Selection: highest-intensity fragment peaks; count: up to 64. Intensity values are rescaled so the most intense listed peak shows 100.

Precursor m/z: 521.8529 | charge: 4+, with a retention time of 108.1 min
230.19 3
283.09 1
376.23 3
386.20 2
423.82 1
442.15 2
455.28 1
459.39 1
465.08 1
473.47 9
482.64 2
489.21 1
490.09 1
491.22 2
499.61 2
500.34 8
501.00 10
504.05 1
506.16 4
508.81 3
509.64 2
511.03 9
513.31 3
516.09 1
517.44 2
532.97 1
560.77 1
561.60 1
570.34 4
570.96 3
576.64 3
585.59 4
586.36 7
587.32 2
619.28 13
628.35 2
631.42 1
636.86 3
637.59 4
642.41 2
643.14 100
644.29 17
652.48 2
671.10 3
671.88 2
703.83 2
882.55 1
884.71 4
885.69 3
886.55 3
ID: [TMT6plex]-TGTVK[TMT6plex]VPK[TMT6plex]PIK[TMT6plex] - fairly confident
PTMs: a TMT 6/10/11-plex tag on the N-terminus, a TMT 6/10/11-plex tag on K5, a TMT 6/10/11-plex tag on K8 and a TMT 6/10/11-plex tag on K11 | Calculated mass: 2083.3904 Da | Intensity explained: 11% | Backbone bonds with an ion: 4 of 10 | Protein match: protein-ribulosamine 3-kinase (Fn3krp, F7F739) | Position in protein: 591-601 | Organism: Rattus norvegicus | Observed mass: 2083.382 Da | Order not fixed by the main ion series: G2-K5, V6-K8, P9-I10
Matched peaks:
230.19 3 unknown
283.09 1 unknown
376.23 3 y1
386.20 2 unknown
423.82 1 unknown
442.15 2 unknown
455.28 1 unknown
459.39 1 unknown
465.08 1 unknown
473.47 9 b5++
482.64 2 unknown
489.21 1 unknown
490.09 1 unknown
491.22 2 unknown
499.61 2 unknown
500.34 8 unknown
501.00 10 unknown
504.05 1 unknown
506.16 4 unknown
508.81 3 unknown
509.64 2 unknown
511.03 9 unknown
513.31 3 unknown
516.09 1 unknown
517.44 2 parent-H2O++++
532.97 1 unknown
560.77 1 unknown
561.60 1 unknown
570.34 4 unknown
570.96 3 unknown
576.64 3 unknown
585.59 4 y10+++
586.36 7 y3
587.32 2 y3 13C
619.28 13 unknown
628.35 2 unknown
631.42 1 unknown
636.86 3 unknown
637.59 4 unknown
642.41 2 unknown
643.14 100 unknown
644.29 17 unknown
652.48 2 unknown
671.10 3 unknown
671.88 2 unknown
703.83 2 unknown
882.55 1 unknown
884.71 4 unknown
885.69 3 unknown
886.55 3 unknown

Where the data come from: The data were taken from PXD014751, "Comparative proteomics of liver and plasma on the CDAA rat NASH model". Derived from Rattus norvegicus. Proteins were subjected to digestion with trypsin. The instrument was Orbitrap Fusion Lumos, and the fragmentation method was CID. Fragment m/z values are accurate only to about 0.5.